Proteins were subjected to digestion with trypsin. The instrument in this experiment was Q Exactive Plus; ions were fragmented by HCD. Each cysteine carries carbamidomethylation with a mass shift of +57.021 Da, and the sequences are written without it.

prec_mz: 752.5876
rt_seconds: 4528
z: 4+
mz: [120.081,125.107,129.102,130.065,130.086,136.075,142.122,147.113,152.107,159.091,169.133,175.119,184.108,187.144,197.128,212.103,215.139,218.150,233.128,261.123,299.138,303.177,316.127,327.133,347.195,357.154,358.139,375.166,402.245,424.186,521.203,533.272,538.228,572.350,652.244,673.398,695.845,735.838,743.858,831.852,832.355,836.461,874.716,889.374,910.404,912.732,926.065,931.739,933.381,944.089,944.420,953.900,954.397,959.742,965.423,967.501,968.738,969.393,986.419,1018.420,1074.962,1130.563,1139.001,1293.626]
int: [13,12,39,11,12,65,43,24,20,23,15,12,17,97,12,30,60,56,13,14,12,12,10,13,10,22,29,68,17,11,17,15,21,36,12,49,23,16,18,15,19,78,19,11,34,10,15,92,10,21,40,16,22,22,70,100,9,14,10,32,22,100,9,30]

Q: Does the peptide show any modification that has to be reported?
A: The answer is yes: oxidation on M19.

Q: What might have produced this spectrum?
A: LTGNSEEKIEEDTDRDYFM[Oxidation]NAWEAK
Match confidence: near certain

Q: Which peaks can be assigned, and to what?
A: 120.081 is imm F | 129.102 is y1-H2O | 130.086 is y1-NH3 | 136.075 is imm Y | 147.113 is y1 | 159.091 is imm W | 187.144 is a2 | 197.128 is b2-H2O | 215.139 is b2 | 218.150 is y2 | 347.195 is y3 | 424.186 is y7-H2O++ | 533.272 is y4 | 831.852 is y13++ | 832.355 is y13++ isotope | 874.716 is y21+++ | 889.374 is y14++ | 912.732 is y22+++ | 931.739 is y23+++ | 953.900 is y15++ | 954.397 is b24+++ | 965.423 is y24+++ | 986.419 is y16-CH4SO++ | 1018.420 is y16++ | 1074.962 is y17++ | 1139.001 is y18++

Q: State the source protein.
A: ATP-dependent Clp protease proteolytic subunit (AXG93_1440s1170, A0A176W3A0), residues 238 to 262 (shared; other genes: 1).

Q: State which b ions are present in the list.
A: b2 and b24.

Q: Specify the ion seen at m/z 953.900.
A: m/z 953.900 corresponds to y15++, i.e. the last 15 residues (EDTDRDYFMNAWEAK), charge 2+.

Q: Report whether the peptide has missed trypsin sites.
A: Missed after K8 and R15; count 2.